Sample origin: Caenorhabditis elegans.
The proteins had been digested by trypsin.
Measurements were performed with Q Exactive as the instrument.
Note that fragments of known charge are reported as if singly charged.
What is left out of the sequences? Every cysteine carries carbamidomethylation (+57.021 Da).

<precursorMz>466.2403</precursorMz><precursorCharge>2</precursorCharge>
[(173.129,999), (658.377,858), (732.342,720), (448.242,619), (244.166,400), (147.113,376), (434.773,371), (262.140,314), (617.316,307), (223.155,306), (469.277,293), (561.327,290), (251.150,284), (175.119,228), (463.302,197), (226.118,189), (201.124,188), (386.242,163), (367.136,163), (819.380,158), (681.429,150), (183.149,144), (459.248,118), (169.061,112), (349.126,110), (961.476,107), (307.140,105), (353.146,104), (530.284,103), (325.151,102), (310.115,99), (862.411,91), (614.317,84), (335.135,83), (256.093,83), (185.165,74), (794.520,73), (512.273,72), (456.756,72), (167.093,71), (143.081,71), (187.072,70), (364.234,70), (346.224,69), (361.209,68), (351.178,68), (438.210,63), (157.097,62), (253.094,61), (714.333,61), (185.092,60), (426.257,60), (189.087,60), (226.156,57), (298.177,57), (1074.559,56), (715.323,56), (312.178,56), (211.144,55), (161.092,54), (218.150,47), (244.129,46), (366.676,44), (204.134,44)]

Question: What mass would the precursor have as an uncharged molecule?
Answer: (m/z − 1.00728) × 2 = 930.466 Da.

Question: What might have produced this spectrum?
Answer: EGSPLSVDK (0.99)

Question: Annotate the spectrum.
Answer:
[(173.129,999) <?>, (658.377,858) <y6>, (732.342,720) <?>, (448.242,619) <y4>, (244.166,400) <?>, (147.113,376) <y1>, (434.773,371) <?>, (262.140,314) <y2>, (617.316,307) <?>, (223.155,306) <?>, (469.277,293) <?>, (561.327,290) <y5>, (251.150,284) <?>, (175.119,228) <?>, (463.302,197) <?>, (226.118,189) <?>, (201.124,188) <?>, (386.242,163) <?>, (367.136,163) <?>, (819.380,158) <?>, (681.429,150) <?>, (183.149,144) <?>, (459.248,118) <?>, (169.061,112) <b2-H2O>, (349.126,110) <?>, (961.476,107) <?>, (307.140,105) <?>, (353.146,104) <b4-H2O>, (530.284,103) <?>, (325.151,102) <?>, (310.115,99) <?>, (862.411,91) <?>, (614.317,84) <?>, (335.135,83) <?>, (256.093,83) <b3-H2O>, (185.165,74) <?>, (794.520,73) <?>, (512.273,72) <int PLSVD>, (456.756,72) <?>, (167.093,71) <?>, (143.081,71) <?>, (187.072,70) <b2>, (364.234,70) <?>, (346.224,69) <?>, (361.209,68) <y3>, (351.178,68) <?>, (438.210,63) <?>, (157.097,62) <?>, (253.094,61) <?>, (714.333,61) <?>, (185.092,60) <?>, (426.257,60) <?>, (189.087,60) <?>, (226.156,57) <?>, (298.177,57) <int SPL>, (1074.559,56) <?>, (715.323,56) <?>, (312.178,56) <?>, (211.144,55) <?>, (161.092,54) <?>, (218.150,47) <?>, (244.129,46) <y2-H2O>, (366.676,44) <?>, (204.134,44) <?>]

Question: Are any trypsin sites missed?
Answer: None.

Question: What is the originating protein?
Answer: Prion-like-(Q/N-rich)-domain-bearing protein (pqn-15, P91094), residues 2006 to 2014.

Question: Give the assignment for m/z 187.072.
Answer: That peak, m/z 187.072, is b2: the first 2 residues (EG), charge 1+.